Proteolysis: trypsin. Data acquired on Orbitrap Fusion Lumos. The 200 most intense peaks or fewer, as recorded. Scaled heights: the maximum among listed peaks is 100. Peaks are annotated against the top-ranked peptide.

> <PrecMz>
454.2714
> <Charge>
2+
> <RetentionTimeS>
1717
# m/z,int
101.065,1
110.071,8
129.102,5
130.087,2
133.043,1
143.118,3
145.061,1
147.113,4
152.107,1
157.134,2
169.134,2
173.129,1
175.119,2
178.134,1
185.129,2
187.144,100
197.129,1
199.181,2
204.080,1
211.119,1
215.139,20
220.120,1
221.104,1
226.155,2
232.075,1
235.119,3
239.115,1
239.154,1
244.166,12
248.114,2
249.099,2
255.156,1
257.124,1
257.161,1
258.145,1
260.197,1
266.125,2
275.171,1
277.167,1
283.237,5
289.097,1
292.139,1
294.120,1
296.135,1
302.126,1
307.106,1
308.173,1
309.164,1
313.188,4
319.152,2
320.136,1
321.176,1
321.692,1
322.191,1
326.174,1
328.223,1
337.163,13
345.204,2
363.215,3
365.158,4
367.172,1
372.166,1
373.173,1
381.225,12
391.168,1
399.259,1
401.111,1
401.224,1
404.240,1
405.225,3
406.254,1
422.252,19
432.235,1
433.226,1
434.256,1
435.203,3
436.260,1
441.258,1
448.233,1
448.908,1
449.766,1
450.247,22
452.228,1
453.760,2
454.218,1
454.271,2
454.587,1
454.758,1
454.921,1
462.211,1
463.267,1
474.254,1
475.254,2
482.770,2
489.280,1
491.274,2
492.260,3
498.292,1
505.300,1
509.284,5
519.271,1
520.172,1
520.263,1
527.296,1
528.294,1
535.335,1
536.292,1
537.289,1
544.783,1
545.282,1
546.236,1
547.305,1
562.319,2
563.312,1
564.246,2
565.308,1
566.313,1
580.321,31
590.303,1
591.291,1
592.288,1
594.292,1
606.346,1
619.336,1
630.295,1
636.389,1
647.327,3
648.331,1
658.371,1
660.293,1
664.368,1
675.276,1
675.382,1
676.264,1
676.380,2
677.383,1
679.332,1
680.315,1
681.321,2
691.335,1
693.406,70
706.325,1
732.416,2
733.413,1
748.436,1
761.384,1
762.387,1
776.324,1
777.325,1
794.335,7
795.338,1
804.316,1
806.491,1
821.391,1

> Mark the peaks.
[(147.113, "y1+ +K"), (244.166, "y2+ +P"), (381.225, "y3+ +H"), (509.284, "y4+ +Q"), (580.321, "y5+ +A"), (693.406, "y6+ +I"), (806.491, "y7+ +I"), (215.139, "b2+ +TI"), (328.223, "b3+ +I"), (399.259, "b4+ +A"), (129.102, "y1-H2O+"), (130.087, "y1-NH3+"), (226.155, "y2-H2O+"), (363.215, "y3-H2O+"), (491.274, "y4-H2O+"), (492.260, "y4-NH3+"), (676.380, "y6-NH3+"), (197.129, "b2-H2O+"), (187.144, "a2+"), (454.271, "prec++"), (157.134, "IA-CO internal"), (185.129, "IA internal"), (235.119, "HP internal"), (266.125, "QH internal"), (313.188, "IAQ internal"), (337.163, "AQH internal"), (450.247, "IAQH internal"), (110.071, "immonium H"), (677.383, "y6-NH3+ isotope")]

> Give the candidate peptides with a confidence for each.
TIIAQHPK
Match confidence: near certain, 99%